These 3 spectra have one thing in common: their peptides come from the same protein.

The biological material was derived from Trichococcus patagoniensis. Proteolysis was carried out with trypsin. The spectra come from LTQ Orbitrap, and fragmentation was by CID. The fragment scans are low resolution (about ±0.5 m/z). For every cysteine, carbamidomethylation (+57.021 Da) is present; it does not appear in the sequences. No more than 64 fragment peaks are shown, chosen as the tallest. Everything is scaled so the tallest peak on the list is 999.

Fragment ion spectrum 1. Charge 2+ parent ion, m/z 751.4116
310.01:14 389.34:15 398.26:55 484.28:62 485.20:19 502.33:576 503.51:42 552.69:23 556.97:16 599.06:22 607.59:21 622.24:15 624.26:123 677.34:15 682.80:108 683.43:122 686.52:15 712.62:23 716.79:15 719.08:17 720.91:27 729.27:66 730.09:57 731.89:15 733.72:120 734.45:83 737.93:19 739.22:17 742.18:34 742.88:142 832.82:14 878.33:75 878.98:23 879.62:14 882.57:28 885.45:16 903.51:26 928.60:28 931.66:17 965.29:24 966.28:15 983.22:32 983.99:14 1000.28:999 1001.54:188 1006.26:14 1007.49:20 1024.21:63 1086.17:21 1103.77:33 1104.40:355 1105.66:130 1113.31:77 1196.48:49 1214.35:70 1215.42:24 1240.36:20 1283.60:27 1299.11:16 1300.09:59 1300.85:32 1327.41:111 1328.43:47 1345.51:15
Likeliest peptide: AIGRPENFDITIR [99%]
Identified fragments: 398.26 b4, 484.28 y4-H2O, 502.33 y4, 503.51 y4 isotope, 552.69 y9++, 624.26 b6, 742.18 precursor-H2O++, 878.33 y7, 983.22 b9-NH3, 1000.28 b9, 1104.40 y9, 1113.31 b10, 1196.48 b11-H2O, 1214.35 b11, 1215.42 b11 isotope, 1327.41 b12, 1328.43 b12 isotope

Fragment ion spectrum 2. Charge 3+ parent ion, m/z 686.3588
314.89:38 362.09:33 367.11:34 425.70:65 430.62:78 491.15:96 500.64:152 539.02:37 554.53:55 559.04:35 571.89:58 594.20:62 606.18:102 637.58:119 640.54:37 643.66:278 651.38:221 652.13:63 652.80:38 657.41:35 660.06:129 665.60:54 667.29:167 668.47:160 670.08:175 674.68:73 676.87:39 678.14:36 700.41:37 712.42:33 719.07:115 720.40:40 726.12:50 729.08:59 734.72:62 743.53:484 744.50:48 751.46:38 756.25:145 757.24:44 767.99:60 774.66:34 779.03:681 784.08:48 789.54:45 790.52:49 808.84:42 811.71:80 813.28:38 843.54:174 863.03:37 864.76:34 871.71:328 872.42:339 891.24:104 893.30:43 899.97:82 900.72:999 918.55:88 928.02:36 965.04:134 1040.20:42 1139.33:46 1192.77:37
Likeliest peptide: GAEGGEALANAVVKAIDENTK [99%]
Identified fragments: 362.09 y3, 491.15 y4, 594.20 y11++, 606.18 y5, 643.66 y19+++, 651.38 y12++, 667.29 b8-H2O or y20+++, 670.08 b15++, 743.53 y14++, 756.25 b9, 757.24 b9 isotope, 779.03 y15++, 843.54 y16++, 872.42 y17++, 900.72 y18++, 918.55 y8, 965.04 y19++

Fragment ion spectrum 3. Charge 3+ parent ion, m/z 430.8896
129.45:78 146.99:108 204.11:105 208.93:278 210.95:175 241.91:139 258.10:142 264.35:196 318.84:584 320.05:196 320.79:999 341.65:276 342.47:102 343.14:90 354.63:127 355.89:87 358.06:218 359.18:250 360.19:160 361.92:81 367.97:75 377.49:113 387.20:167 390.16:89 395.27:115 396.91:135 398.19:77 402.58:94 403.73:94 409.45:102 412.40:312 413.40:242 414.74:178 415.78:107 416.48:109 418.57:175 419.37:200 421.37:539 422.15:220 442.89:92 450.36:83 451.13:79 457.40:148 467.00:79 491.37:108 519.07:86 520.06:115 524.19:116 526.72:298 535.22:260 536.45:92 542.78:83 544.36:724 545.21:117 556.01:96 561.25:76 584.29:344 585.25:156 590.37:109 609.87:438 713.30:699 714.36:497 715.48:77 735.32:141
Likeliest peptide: KINSLSEEADGK [98%]
Identified fragments: 146.99 y1, 204.11 y2, 367.97 y7++, 390.16 y4, 519.07 y5, 544.36 b10++, 735.32 y7

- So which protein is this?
  Formate--tetrahydrofolate ligase (fhs, A0A2T5IKT3).

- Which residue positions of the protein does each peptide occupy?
  KINSLSEEADGK (44-55), GAEGGEALANAVVKAIDENTK (413-433), AIGRPENFDITIR (501-513).

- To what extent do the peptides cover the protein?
  46 of 558 residues; coverage 8%.